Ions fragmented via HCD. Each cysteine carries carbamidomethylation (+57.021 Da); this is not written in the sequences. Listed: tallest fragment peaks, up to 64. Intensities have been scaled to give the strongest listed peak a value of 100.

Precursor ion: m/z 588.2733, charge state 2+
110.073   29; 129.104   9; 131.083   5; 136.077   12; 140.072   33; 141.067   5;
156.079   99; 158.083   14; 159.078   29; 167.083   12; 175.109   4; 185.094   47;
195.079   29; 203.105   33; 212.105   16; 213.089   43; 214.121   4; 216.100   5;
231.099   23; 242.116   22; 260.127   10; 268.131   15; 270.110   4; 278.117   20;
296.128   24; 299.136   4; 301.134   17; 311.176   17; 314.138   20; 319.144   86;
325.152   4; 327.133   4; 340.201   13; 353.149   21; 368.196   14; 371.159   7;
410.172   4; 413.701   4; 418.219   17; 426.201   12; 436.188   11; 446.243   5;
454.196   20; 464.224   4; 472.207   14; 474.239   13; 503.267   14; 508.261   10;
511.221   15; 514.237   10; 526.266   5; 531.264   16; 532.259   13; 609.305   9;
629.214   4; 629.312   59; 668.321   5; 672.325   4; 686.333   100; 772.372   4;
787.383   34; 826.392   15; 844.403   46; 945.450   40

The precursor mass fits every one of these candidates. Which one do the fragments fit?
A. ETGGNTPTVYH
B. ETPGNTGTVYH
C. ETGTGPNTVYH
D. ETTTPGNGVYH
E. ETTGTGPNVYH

Candidate E: ETTGTGPNVYH. Matched b and y ions: 4 for A, 4 for B, 5 for C, 5 for D and 9 for E.

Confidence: near certain, 99%
Annotation:
- imm H, 110.07
- int TG-CO, 131.08
- imm Y, 136.08
- int TG-H2O, 141.07
- y1, 156.08
- int TG, 159.08
- a2, 203.11
- int PN, 212.11
- b2-H2O, 213.09
- int NV, 214.12
- int GTG, 216.10
- b2, 231.10
- int TTG-H2O, 242.12
- int TTG, 260.13
- y2-H2O, 301.13
- int PNV, 311.18
- b3-H2O, 314.14
- y2, 319.14
- int GPNV, 368.20
- b4-H2O, 371.16
- y8-H2O²⁺, 413.70
- y9-H2O²⁺, 464.22
- b5-H2O, 472.21
- int PNVY, 474.24
- y4, 532.26
- y5, 629.31
- y6, 686.33
- y7, 787.38
- y8-H2O, 826.39
- y8, 844.40
- y9, 945.45